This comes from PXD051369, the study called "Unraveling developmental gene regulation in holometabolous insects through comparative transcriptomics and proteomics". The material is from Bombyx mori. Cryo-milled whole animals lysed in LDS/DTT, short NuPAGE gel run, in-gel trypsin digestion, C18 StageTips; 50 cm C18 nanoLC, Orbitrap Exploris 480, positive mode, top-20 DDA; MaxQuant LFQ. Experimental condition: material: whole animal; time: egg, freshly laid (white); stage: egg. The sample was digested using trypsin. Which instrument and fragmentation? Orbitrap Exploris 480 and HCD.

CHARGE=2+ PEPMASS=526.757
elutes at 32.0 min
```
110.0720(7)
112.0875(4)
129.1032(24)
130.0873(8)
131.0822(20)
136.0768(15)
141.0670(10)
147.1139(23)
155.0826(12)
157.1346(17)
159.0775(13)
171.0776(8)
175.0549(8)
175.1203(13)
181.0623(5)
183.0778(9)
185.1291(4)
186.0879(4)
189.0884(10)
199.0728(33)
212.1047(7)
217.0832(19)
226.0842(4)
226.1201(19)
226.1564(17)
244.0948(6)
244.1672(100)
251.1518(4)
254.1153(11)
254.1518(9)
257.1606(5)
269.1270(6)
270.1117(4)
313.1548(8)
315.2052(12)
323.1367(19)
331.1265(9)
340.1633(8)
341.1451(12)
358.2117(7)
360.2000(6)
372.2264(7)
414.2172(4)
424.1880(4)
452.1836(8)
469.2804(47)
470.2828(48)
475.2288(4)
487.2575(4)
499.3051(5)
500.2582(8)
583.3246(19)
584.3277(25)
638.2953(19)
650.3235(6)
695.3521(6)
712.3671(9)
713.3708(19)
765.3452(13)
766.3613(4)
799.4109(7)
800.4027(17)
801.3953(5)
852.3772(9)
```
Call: (pyro)-QAASENPGAPK
Confidence: 99%
Modified residues: cyclisation to pyroglutamate on the N-terminus | Elemental formula: C44H69N13O17 | Matched intensity: 47% | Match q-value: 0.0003 | Taxon: Bombyx mori | Neutral mass: 1051.499 Da | Stretches of unproven order: Q1-A2
Identified fragments:
y1-H2O	129.1032
y1-NH3	130.0873
y1	147.1139
a2	155.0826
b2	183.0778
a3	226.1201
y2-H2O	226.1564
y2	244.1672
b3	254.1153
int NPG	269.1270
a4	313.1548
y3	315.2052
b4-H2O	323.1367
int SEN	331.1265
int NPGA	340.1633
b4	341.1451
y4	372.2264
b5-H2O	452.1836
y5	469.2804
y6	583.3246
y7	712.3671